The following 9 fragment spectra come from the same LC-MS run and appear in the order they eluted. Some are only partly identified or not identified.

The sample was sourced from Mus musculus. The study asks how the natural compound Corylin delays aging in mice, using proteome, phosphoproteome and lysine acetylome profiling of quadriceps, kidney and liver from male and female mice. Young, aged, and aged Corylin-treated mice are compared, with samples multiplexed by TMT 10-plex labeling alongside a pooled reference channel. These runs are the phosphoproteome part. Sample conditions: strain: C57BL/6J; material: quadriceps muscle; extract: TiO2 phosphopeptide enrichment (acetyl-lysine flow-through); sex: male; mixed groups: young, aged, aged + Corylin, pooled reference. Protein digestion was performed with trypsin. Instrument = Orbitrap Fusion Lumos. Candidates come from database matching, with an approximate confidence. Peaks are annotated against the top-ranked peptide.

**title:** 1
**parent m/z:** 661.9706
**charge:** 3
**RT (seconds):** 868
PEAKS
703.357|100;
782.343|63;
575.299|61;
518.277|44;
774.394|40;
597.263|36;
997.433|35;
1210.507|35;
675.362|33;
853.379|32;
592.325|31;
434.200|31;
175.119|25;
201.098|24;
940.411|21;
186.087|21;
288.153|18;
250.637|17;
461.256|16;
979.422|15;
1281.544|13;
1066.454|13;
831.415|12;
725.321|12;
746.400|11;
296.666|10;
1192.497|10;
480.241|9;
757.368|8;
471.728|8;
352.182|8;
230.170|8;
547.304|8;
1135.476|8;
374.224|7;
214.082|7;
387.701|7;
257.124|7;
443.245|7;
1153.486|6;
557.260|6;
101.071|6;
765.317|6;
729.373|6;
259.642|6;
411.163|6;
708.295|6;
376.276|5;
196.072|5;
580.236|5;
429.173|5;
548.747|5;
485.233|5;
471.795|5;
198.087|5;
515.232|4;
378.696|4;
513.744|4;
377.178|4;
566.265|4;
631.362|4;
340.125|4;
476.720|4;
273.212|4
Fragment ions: {"y1+": 175.119, "y3+": 377.178, "y4+": 434.200, "y5+": 597.263, "y6+": 725.321, "y7+": 782.343, "y8+": 853.379, "y9+": 940.411, "y10+": 997.433, "y11+": 1066.454, "y12+": 1153.486, "y13+": 1210.507, "y14+": 1281.544, "b2+": 374.224, "b3+": 461.256, "b4+": 518.277, "b5+": 575.299, "b6+": 703.357, "b7+": 774.394, "b8+": 831.415, "y5-NH3+": 580.236, "y6-NH3+": 708.295, "y7-NH3+": 765.317, "y10-H2O+": 979.422, "y12-H2O+": 1135.476, "y13-H2O+": 1192.497, "b3-H2O+": 443.245, "b7-NH3+": 757.368, "a5+": 547.304, "a6+": 675.362, "a7+": 746.400, "internal-GQ": 186.087, "internal-GSS[Dehydrated]-H2O": 196.072, "internal-GSS[Dehydrated]": 214.082, "internal-GQA": 257.124, "imm(Q)": 101.071, "whole tag": 230.170}
Putative peptide: [TMT6plex]-GSSGGQAGSS[Dehydrated]GSAGQYGSDR
Confidence in the match: 80%
Other possibilities: [TMT6plex]-GSSGGQAGS[Dehydrated]SGSAGQYGSDR (prob. 5%)
Same sequence; the site is what is uncertain.
Measured neutral mass: 1982.890 Da

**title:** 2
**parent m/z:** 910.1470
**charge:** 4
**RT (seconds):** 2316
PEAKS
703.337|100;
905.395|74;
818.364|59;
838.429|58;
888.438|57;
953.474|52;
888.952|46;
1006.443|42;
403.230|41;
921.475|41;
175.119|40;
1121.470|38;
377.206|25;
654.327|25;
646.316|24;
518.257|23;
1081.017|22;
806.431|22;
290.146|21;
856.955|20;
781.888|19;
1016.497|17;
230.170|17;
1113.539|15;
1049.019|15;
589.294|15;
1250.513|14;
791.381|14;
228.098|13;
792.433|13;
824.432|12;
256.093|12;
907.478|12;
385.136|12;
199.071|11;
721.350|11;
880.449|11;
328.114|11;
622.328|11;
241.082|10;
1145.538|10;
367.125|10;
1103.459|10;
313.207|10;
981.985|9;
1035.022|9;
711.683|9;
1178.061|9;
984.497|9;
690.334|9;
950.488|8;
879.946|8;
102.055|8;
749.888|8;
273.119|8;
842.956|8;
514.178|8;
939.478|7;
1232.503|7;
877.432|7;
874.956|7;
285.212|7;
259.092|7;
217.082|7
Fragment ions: {"y1+": 175.119, "y2+": 290.146, "y3+": 403.230, "y4+": 518.257, "y5+": 589.294, "y6+": 646.316, "y7+": 703.337, "y8+": 818.364, "y9+": 905.395, "y10+": 1006.443, "y11+": 1121.470, "y12+": 1250.513, "b1+": 377.206, "b4+": 690.334, "y2-NH3+": 273.119, "y11-H2O+": 1103.459, "y12-H2O+": 1232.503, "b15-H3PO4++": 879.946, "b18-H3PO4++": 1016.497, "b19-H3PO4++": 1081.017, "b20-H3PO4++": 1145.538, "internal-SQ[Deamidated]-H2O": 199.071, "internal-SQ[Deamidated]": 217.082, "internal-EE-H2O": 241.082, "internal-EE": 259.092, "imm(E)": 102.055, "whole tag": 230.170, "b15-H3PO4++ 13C": 880.449}
Putative peptide: [TMT6plex]-M[Oxidation]PSQ[Deamidated]T[Phospho]VSSSRPSALTEGSEEEDTSDGGADIDR
Confidence in the match: 85%
Other possibilities: something else (prob. 15%)
Molecular formula: C138[13C]4H231N39[15N]O67PS
Calculated mass: 3636.5461 Da
Measured neutral mass: 3636.559 Da

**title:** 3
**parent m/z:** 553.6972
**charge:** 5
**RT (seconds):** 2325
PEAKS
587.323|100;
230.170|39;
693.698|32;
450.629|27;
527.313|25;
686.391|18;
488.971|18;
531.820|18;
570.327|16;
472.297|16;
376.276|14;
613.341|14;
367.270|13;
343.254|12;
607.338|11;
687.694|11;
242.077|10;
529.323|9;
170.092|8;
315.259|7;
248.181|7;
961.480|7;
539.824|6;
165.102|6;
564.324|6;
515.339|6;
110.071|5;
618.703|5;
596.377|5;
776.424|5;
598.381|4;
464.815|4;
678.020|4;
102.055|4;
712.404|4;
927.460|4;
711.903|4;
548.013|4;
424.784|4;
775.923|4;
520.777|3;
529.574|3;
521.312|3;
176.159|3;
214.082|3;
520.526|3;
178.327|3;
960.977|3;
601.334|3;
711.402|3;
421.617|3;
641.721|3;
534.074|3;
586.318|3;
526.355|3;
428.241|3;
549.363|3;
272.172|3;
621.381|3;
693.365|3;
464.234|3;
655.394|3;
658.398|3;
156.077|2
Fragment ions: {"y1+": 376.276, "y2++": 367.270, "y3++": 424.784, "y5+++": 421.617, "y6+++": 450.629, "y7+++": 488.971, "y8+++": 527.313, "y9+++": 570.327, "y10+++": 613.341, "y13+++": 693.698, "b1+": 343.254, "b2+": 472.297, "b3+": 587.323, "b4+": 686.391, "b7+": 927.460, "a1+": 315.259, "a4+": 658.398, "internal-GS[Dehydrated]D": 242.077, "imm(E)": 102.055, "whole tag": 230.170}
Putative peptide: [TMT6plex]-IEDVGS[Dehydrated]DEEDDSGK[TMT6plex]DK[TMT6plex]K[TMT6plex]
Confidence in the match: 60%
Other possibilities: [TMT6plex]-IEDVGSD[Dehydrated]EEDDSGK[TMT6plex]DK[TMT6plex]K[TMT6plex] (prob. 15%); [TMT6plex]-IEDVGSDEEDDS[Dehydrated]GK[TMT6plex]DK[TMT6plex]K[TMT6plex] (prob. 10%); something else (prob. 15%)
Same sequence; the site is what is uncertain.
Measured neutral mass: 2763.450 Da

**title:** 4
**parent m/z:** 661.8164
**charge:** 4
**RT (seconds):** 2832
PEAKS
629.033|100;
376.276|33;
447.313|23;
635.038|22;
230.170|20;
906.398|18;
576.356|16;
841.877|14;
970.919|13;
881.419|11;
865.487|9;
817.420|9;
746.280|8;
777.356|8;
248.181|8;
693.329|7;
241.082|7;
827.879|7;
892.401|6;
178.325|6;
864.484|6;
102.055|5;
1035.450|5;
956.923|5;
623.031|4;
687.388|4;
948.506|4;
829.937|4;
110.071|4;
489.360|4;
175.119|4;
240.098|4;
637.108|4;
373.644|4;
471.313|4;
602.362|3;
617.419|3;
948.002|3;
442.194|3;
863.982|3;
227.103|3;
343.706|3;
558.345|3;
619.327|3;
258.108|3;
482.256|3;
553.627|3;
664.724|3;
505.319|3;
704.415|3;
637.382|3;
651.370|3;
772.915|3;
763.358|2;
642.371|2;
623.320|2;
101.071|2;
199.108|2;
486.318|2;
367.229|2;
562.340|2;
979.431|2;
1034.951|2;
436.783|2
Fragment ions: {"y1+": 376.276, "y2+": 447.313, "y3+": 576.356, "b1+": 367.229, "b2+": 482.256, "b4+": 746.280, "b4++": 373.644, "b9++": 693.329, "y3-H2O+": 558.345, "p+++": 881.419, "imm(Q)": 101.071, "imm(E)": 102.055, "imm(H)": 110.071, "whole tag": 230.170}
Putative peptide: [TMT6plex]-HDC[Methylthio]DLLREQYEEEMEAK[TMT6plex] with an M+2 precursor
Confidence in the match: 90%
Molecular formula: C105[13C]8H178N26[15N]2O38S3
Calculated mass: 2641.2228 Da
Measured neutral mass: 2643.236 Da (M+2 peak)

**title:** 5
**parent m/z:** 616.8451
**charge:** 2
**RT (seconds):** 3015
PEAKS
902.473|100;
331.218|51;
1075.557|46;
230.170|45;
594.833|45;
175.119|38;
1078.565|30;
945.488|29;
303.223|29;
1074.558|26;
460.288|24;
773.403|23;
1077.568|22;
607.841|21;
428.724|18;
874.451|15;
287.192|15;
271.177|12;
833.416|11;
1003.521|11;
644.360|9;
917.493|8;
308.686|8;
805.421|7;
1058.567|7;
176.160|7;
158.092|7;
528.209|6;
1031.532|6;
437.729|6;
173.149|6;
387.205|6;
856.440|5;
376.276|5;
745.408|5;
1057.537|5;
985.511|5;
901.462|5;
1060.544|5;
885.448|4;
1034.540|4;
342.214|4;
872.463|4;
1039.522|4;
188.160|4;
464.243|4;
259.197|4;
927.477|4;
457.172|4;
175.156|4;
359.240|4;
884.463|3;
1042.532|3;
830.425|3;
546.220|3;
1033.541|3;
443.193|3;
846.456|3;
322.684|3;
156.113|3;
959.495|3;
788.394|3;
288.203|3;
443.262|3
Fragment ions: {"y1+": 175.119, "y2+": 288.203, "y3+": 359.240, "y4+": 460.288, "y7+": 805.421, "y8+": 902.473, "b1+": 331.218, "b4+": 644.360, "b5+": 773.403, "b6+": 874.451, "b7+": 945.488, "b8+": 1058.567, "y1-NH3+": 158.092, "y2-NH3+": 271.177, "y3-NH3+": 342.214, "y4-NH3+": 443.262, "y7-NH3+": 788.394, "y8-H2O+": 884.463, "y8-NH3+": 885.448, "b6-H2O+": 856.440, "b7-H2O+": 927.477, "a1+": 303.223, "a5+": 745.408, "a6+": 846.456, "a7+": 917.493, "p-H2O++": 607.841, "internal-PS[Dehydrated]FE": 443.193, "whole tag": 230.170}
Putative peptide: [TMT6plex]-TPS[Dehydrated]FETALR
Confidence in the match: 85%
Other possibilities: something else (prob. 15%)
Molecular formula: C53[13C]4H90N13[15N]O16
Calculated mass: 1231.6764 Da
Measured neutral mass: 1231.676 Da

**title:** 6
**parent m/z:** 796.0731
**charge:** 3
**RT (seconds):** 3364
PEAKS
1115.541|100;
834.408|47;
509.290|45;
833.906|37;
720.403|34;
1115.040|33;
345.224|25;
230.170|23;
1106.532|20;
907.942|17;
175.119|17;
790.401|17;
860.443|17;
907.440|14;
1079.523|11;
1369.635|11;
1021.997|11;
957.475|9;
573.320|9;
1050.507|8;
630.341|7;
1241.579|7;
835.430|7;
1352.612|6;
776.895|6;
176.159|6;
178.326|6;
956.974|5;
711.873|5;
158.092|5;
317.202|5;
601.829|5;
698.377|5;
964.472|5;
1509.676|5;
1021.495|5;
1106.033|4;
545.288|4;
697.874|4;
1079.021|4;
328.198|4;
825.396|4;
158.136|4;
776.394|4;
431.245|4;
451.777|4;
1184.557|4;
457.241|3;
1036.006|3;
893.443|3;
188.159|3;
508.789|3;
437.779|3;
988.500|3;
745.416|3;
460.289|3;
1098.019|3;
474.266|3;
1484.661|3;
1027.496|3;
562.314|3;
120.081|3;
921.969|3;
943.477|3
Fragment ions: {"y1+": 175.119, "y3+": 345.224, "y4+": 474.266, "y6+": 720.403, "y7+": 835.430, "y8+": 964.472, "y10+": 1184.557, "y11+": 1241.579, "y12+": 1369.635, "y13+": 1484.661, "b1+": 317.202, "b2+": 431.245, "b3+": 545.288, "b4++": 451.777, "b5++": 509.290, "b6++": 573.320, "b7++": 601.829, "b8++": 630.341, "b9++": 711.873, "b10++": 776.394, "b11++": 833.906, "b12++": 907.440, "b13++": 956.974, "b14++": 1021.495, "y1-NH3+": 158.092, "y3-NH3+": 328.198, "y4-NH3+": 457.241, "y12-NH3+": 1352.612, "b11-NH3++": 825.396, "p-NH3+++": 790.401, "imm(F)": 120.081, "whole tag": 230.170, "b10++ 13C": 776.895, "b11++ 13C": 834.408, "b12++ 13C": 907.942, "b13++ 13C": 957.475, "b14++ 13C": 1021.997}
Putative peptide: [TMT6plex]-SNNK[TMT6plex]DQGGYEDFVEGLR
Confidence in the match: 99%
Molecular formula: C97[13C]8H162N26[15N]2O35
Calculated mass: 2385.1966 Da
Measured neutral mass: 2385.197 Da

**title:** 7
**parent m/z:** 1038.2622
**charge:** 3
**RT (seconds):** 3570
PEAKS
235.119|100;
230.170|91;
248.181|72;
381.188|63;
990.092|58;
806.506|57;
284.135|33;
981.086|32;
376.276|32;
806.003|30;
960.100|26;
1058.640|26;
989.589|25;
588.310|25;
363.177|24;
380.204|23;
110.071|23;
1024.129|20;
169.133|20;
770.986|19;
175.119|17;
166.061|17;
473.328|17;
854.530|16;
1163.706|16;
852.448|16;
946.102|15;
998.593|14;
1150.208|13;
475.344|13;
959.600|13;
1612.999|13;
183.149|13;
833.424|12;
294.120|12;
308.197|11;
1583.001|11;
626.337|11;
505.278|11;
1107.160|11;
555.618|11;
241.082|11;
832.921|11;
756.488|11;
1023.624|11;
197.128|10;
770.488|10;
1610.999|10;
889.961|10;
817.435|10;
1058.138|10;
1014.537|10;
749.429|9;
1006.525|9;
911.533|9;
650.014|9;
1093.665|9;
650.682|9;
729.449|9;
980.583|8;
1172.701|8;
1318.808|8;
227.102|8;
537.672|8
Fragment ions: {"y2+": 284.135, "y3+": 381.188, "b10++": 770.488, "b11+": 1610.999, "b11++": 806.003, "b12++": 854.530, "b14++": 959.600, "b15++": 1023.624, "y3-H2O+": 363.177, "b16-H3PO4++": 1058.138, "a11+": 1583.001, "imm(H)": 110.071, "whole tag": 230.170, "b11++ 13C": 806.506, "b14++ 13C": 960.100, "b15++ 13C": 1024.129}
Putative peptide: [TMT6plex]-SK[TMT6plex]RPIPISTTAPPIQS[Phospho]PLPVIPHQ
Confidence in the match: 90%
Molecular formula: C134[13C]8H237N34[15N]2O39P
Calculated mass: 3111.7615 Da
Measured neutral mass: 3111.765 Da

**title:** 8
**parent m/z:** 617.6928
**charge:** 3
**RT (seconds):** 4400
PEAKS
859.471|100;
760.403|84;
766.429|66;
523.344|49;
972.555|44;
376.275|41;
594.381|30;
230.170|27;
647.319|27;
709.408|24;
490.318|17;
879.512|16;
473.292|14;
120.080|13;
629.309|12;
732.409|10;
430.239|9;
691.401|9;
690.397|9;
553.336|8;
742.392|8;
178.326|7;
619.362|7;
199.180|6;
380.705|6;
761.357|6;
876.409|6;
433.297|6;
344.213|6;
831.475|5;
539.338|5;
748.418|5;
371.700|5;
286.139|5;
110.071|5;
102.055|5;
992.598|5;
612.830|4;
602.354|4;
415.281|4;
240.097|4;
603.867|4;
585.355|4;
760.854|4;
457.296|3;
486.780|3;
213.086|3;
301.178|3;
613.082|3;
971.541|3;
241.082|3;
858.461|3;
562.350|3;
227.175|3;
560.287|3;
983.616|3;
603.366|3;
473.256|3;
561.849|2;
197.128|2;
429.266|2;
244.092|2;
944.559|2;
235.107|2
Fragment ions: {"y1+": 376.275, "y2+": 523.344, "y3+": 594.381, "y4+": 709.408, "y5+": 766.429, "y6+": 879.512, "y7+": 992.598, "b1+": 344.213, "b2+": 473.256, "b3+": 560.287, "b4+": 647.319, "b5+": 760.403, "b6+": 859.471, "b7+": 972.555, "y4-H2O+": 691.401, "y5-H2O+": 748.418, "b4-H2O+": 629.309, "b5-H2O+": 742.392, "a5+": 732.409, "a6+": 831.475, "a7+": 944.559, "internal-LI-CO": 199.180, "internal-LI": 227.175, "internal-GDA": 244.092, "internal-IGD": 286.139, "imm(F)": 120.080, "whole tag": 230.170}
Putative peptide: [TMT6plex]-NQ[Deamidated]SSLVLIGDAFK[TMT6plex]
Confidence in the match: 90%
Other possibilities: [TMT6plex]-N[Deamidated]QSSLVLIGDAFK[TMT6plex] (prob. 5%)
Same sequence; the site is what is uncertain.
Molecular formula: C78[13C]8H141N17[15N]2O25
Calculated mass: 1850.0555 Da
Measured neutral mass: 1850.057 Da

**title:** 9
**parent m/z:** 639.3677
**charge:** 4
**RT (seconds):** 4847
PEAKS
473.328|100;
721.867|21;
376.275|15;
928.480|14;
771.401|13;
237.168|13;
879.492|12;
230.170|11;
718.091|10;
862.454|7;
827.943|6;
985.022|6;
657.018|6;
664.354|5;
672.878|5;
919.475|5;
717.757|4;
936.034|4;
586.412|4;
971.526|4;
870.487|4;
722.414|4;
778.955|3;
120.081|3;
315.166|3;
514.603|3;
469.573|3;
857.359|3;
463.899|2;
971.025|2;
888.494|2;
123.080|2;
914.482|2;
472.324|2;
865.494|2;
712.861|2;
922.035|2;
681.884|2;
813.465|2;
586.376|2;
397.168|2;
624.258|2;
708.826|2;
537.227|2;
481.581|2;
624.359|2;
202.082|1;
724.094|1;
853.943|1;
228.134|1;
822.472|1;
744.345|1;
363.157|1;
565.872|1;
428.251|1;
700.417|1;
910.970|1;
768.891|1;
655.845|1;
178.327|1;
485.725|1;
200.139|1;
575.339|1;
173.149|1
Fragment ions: {"y1+": 376.275, "y2+": 473.328, "y2++": 237.168, "y3+": 586.412, "b1+": 397.168, "b6+": 857.359, "b8++": 664.354, "b9++": 721.867, "b10++": 771.401, "b11++": 827.943, "b13++": 928.480, "b14++": 985.022, "b3-H2O+": 537.227, "b4-H2O+": 624.258, "b8-NH3++": 655.845, "b9-H3PO4++": 672.878, "b9-H2O++": 712.861, "b10-H3PO4++": 722.414, "b11-H3PO4++": 778.955, "b12-H3PO4++": 822.472, "b12-H2O++": 862.454, "b13-H3PO4++": 879.492, "b13-H2O++": 919.475, "b14-H3PO4++": 936.034, "internal-NL-CO": 200.139, "internal-SN": 202.082, "internal-NL": 228.134, "internal-LSN": 315.166, "internal-LSNL": 428.251, "internal-LK[TMT6plex]D": 586.376, "internal-NLK[TMT6plex]D": 700.417, "whole tag": 230.170}
Putative peptide: [TMT6plex]-S[Phospho]ASSTNLK[TMT6plex]DVLSNLIPK[TMT6plex]
Confidence in the match: 80%
Other possibilities: [TMT6plex]-SASS[Phospho]TNLK[TMT6plex]DVLSNLIPK[TMT6plex] (prob. 10%); [TMT6plex]-SAS[Phospho]STNLK[TMT6plex]DVLSNLIPK[TMT6plex] (prob. 5%)
Same sequence; the site is what is uncertain.
Measured neutral mass: 2553.442 Da